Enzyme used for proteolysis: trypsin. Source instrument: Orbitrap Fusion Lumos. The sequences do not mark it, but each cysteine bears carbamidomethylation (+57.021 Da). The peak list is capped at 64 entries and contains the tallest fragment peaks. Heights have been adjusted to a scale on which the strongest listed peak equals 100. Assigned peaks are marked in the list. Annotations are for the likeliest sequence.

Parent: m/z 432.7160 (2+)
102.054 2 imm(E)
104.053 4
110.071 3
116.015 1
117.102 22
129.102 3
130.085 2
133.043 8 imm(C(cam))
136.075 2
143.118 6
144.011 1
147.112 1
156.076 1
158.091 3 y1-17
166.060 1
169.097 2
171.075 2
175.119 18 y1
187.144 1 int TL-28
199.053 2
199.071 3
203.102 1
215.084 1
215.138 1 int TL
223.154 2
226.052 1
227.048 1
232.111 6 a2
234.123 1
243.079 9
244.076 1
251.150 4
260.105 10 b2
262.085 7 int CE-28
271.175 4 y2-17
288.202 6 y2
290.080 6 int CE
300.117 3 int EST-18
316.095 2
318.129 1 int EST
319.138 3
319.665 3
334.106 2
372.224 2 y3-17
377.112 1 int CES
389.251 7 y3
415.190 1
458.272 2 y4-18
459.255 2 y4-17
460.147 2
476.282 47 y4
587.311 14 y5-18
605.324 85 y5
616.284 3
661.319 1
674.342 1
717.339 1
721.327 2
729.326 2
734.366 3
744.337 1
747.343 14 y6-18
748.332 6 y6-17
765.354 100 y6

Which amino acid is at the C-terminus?
Arginine, R.

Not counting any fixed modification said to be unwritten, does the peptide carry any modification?
None.

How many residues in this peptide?
Length: 7 residues.

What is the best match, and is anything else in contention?
VCESTLR
Estimated probability: 99%

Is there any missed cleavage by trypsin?
No.